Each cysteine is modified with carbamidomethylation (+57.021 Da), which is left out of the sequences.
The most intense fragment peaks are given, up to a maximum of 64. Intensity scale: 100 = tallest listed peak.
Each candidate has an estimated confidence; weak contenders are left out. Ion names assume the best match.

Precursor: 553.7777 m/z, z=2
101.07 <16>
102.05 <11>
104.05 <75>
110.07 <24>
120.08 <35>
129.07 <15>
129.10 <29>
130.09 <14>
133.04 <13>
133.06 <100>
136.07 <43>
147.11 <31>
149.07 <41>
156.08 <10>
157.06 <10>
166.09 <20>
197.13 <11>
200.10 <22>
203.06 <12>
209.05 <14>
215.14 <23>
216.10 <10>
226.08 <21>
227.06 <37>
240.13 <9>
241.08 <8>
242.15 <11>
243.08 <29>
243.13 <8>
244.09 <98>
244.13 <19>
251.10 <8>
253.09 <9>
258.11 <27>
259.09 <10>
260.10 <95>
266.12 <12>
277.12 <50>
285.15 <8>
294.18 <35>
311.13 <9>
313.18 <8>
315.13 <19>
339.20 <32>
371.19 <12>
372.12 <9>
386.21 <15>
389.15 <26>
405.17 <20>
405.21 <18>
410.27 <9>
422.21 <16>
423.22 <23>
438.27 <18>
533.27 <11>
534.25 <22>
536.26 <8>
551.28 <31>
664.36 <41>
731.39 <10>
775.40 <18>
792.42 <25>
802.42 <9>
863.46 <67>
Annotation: 147.11 (y1+), 294.18 (y2+), 423.22 (y3+), 551.28 (y4+), 664.36 (y5+), 792.42 (y6+), 863.46 (y7+), 244.09 (b2+), 315.13 (b3+), 129.10 (y1-H2O+), 130.09 (y1-NH3+), 405.21 (y3-H2O+), 533.27 (y4-H2O+), 534.25 (y4-NH3+), 775.40 (y6-NH3+), 226.08 (b2-H2O+), 227.06 (b2-NH3+), 216.10 (a2+), 313.18 (internal AQI), 371.19 (internal IQE), 405.17 (internal QEF), 101.07 (immonium Q), 102.05 (immonium E), 120.08 (immonium F)
ID: DQAQIQEFK (0.99)
Modifications: none | Calculated monoisotopic mass: 1105.5404 Da | Error: +0.4 ppm | Order not shown by the fragments: D1-Q2

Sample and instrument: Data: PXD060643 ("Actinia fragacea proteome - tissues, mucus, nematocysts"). Sampled organism(s): Actinia fragacea. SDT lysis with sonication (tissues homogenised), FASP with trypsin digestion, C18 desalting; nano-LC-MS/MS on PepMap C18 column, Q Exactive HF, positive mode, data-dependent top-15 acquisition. The sample: extract: SDT buffer protein extract, trypsin digest. For digestion, trypsin was used. The mass spectrometer was Q Exactive HF.